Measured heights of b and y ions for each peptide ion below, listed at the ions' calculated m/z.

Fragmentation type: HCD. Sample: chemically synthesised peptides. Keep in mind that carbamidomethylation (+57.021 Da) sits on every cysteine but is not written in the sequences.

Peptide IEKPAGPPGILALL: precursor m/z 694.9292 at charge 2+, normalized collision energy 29
132.102[11] [y1] | 243.134[25] [b2] | 245.186[100] [y2] | 316.223[12] [y3]
371.229[12] [b3] | 424.237[8] [b9^2] | 429.307[7] [y4] | 480.779[43] [b10^2]
537.321[47] [b11^2] | 539.319[9] [b5] | 572.840[74] [b12^2] | 573.866[2] [y12^2]
596.340[13] [b6] | 629.382[21] [b13^2] | 638.387[3] [y13^2] | 693.393[5] [b7]
696.465[5] [y7] | 790.446[2] [b8] | 793.518[13] [y8] | 847.467[13] [b9]
850.540[5] [y9] | 960.551[38] [b10] | 1018.630[23] [y11] | 1073.635[29] [b11]
1144.672[81] [b12] | 1146.724[10] [y12] | 1257.757[8] [b13] | 1275.767[2] [y13]

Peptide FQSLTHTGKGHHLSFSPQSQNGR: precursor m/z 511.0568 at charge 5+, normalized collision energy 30
175.119[9] [y1] | 232.140[7] [y2] | 276.134[33] [b2] | 281.141[3] [y5^2]
346.183[38] [y3] | 363.166[2] [b3] | 393.696[9] [y7^2] | 474.242[27] [y4]
560.286[8] [b15^3] | 560.617[7] [y15^3] | 561.274[100] [y5] | 577.298[6] [b5]
589.297[23] [b16^3] | 689.333[9] [y6] | 693.345[7] [b19^3] | 722.876[8] [b13^2]
766.392[3] [b14^2] | 786.385[2] [y7] | 840.422[7] [y15^2] | 883.442[16] [b16^2]

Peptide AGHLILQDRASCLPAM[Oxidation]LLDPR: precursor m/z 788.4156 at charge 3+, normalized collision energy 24
175.119[3] [y1] | 266.125[16] [b3] | 272.172[100] [y2] | 379.209[13] [b4]
464.750[3] [y8^2] | 492.293[11] [b5] | 605.377[3] [b6] | 661.835[8] [b12^2]
718.377[11] [b13^2] | 758.392[3] [y13^2] | 760.402[3] [y6] | 879.935[5] [y15^2]
928.492[11] [y8] | 932.482[3] [b17^2] | 936.477[13] [y16^2] | 993.019[13] [y17^2]
1046.537[34] [b19^2] | 1049.561[8] [y18^2] | 1435.747[8] [b13]

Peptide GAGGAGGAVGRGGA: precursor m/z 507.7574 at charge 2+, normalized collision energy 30
129.066[12] [b2] | 147.076[2] [y2] | 186.087[13] [b3] | 204.098[1] [y3]
243.109[21] [b4] | 314.146[21] [b5] | 351.188[2] [y9^2] | 360.199[2] [y4]
371.167[8] [b6] | 386.707[3] [y10^2] | 406.212[3] [b11^2] | 417.220[38] [y5]
434.723[6] [b12^2] | 443.728[6] [y12^2] | 463.234[2] [b13^2] | 516.289[31] [y6]
587.326[18] [y7] | 598.294[2] [b9] | 644.347[39] [y8] | 701.369[100] [y9]
772.406[20] [y10] | 829.427[11] [y11] | 886.449[12] [y12]

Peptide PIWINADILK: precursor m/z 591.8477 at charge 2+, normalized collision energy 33
147.113[13] [y1] | 211.144[56] [b2] | 260.197[11] [y2] | 373.281[10] [y3]
397.223[24] [b3] | 486.779[2] [y8^2] | 488.308[6] [y4] | 559.345[8] [y5]
624.350[2] [b5] | 673.388[31] [y6] | 695.388[2] [b6] | 786.472[36] [y7]
810.414[9] [b7] | 923.499[2] [b8] | 972.551[100] [y8] | 1085.635[13] [y9]

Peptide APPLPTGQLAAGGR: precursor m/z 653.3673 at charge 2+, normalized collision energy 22
169.097[26] [b2] | 266.150[16] [b3] | 379.234[52] [b4] | 464.254[13] [y10^2]
476.287[2] [b5] | 569.322[28] [y12^2] | 617.849[62] [y13^2] | 729.400[2] [y8]
830.448[2] [y9] | 927.501[100] [y10] | 1017.573[2] [b11] | 1040.585[6] [y11]
1137.637[58] [y12]

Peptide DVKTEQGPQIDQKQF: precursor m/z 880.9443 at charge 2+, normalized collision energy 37
166.086[48] [y1] | 215.103[38] [b2] | 294.145[74] [y2] | 343.198[30] [b3]
422.240[100] [y3] | 444.245[100] [b4] | 492.243[10] [b9^2] | 550.298[34] [y4]
573.288[54] [b5] | 665.325[38] [y5] | 701.346[48] [b6] | 758.368[34] [b7]
778.409[14] [y6] | 855.421[10] [b8] | 983.479[24] [b9] | 1003.521[22] [y8]
1060.542[32] [y9] | 1096.563[14] [b10] | 1211.590[28] [b11] | 1418.691[10] [y12]

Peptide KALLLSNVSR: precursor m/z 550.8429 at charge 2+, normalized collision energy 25
200.139[22] [b2] | 313.223[22] [b3] | 426.307[33] [b4] | 539.392[33] [b5]
562.294[78] [y5] | 675.378[100] [y6] | 788.462[67] [y7] | 901.547[78] [y8]
972.584[89] [y9]

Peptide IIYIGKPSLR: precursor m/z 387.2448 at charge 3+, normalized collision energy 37
175.119[30] [y1] | 227.175[10] [b2] | 236.648[8] [y4^2] | 288.203[5] [y2]
300.695[4] [y5^2] | 329.206[4] [y6^2] | 375.235[9] [y3] | 385.748[7] [y7^2]
467.279[2] [y8^2] | 472.288[100] [y4] | 600.383[6] [y5] | 657.404[83] [y6]
770.488[19] [y7] | 933.552[4] [y8]

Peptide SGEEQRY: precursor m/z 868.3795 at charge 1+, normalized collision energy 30
274.103[23] [b3] | 338.182[11] [y2] | 403.146[24] [b4] | 466.241[100] [y3]
531.205[13] [b5] | 595.283[49] [y4] | 687.306[40] [b6]

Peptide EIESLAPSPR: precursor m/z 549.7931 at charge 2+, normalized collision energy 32
175.119[5] [y1] | 243.134[17] [b2] | 264.150[1] [y5^2] | 272.172[6] [y2]
359.204[4] [y3] | 372.177[4] [b3] | 456.257[100] [y4] | 459.209[4] [b4]
527.294[90] [y5] | 640.378[25] [y6] | 727.410[51] [y7] | 856.452[65] [y8]

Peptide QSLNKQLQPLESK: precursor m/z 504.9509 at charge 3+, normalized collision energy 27
147.113[8] [y1] | 216.098[3] [b2] | 234.145[19] [y2] | 287.166[14] [y5^2]
350.193[2] [b6^2] | 363.187[7] [y3] | 406.735[3] [b7^2] | 470.764[2] [b8^2]
476.271[5] [y4] | 535.814[6] [y9^2] | 571.320[3] [b5] | 573.324[100] [y5]
592.835[10] [y10^2] | 640.354[9] [b11^2] | 649.377[13] [y11^2] | 683.870[2] [b12^2]
692.893[12] [y12^2] | 699.378[2] [b6] | 701.383[6] [y6] | 812.462[4] [b7]
814.467[8] [y7] | 942.525[2] [y8]

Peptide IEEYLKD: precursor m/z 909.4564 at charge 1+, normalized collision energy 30
243.134[55] [b2] | 262.140[55] [y2] | 372.177[100] [b3] | 375.224[31] [y3]
535.240[60] [b4] | 538.287[22] [y4] | 648.324[14] [b5] | 667.330[16] [y5]
776.419[3] [b6] | 796.372[5] [y6]